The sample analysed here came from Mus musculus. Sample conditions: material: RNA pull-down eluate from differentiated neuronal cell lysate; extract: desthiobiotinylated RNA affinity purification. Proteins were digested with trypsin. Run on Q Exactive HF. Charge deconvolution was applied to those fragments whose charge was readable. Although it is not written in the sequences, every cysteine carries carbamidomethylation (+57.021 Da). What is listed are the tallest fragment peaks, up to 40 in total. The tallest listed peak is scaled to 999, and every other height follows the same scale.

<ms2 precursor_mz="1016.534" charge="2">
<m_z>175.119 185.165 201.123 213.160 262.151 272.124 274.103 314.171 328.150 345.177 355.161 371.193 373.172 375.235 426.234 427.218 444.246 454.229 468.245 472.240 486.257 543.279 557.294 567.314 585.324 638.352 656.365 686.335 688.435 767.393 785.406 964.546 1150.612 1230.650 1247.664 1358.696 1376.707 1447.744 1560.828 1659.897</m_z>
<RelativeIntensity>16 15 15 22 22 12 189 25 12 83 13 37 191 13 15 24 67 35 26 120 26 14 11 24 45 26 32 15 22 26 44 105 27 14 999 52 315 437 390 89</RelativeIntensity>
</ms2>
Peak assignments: 175.119 -> y1, 185.165 -> int VL-CO, 201.123 -> int SL, 213.160 -> int VL, 262.151 -> y2, 272.124 -> int GDV, 274.103 -> b3, 314.171 -> int DVV, 345.177 -> a4, 355.161 -> b4-H2O, 371.193 -> int GDVV, 373.172 -> b4, 375.235 -> y3, 444.246 -> a5, 454.229 -> b5-H2O, 472.240 -> b5, 567.314 -> b6-H2O, 585.324 -> b6, 638.352 -> b7-H2O, 656.365 -> b7, 688.435 -> y6, 767.393 -> b8-H2O, 785.406 -> b8, 964.546 -> y8, 1150.612 -> y10, 1247.664 -> y11, 1358.696 -> y12-H2O, 1376.707 -> y12, 1447.744 -> y13, 1560.828 -> y14, 1659.897 -> y15
Putative peptide: TGDVVLAEPADFESLLLSR
Est. probability: 99%
Mods: none
Monoisotopic mass: 2031.0524 Da
Residues whose order the peaks leave open: T1-D3, A10-D11, F12-E13, S14-L16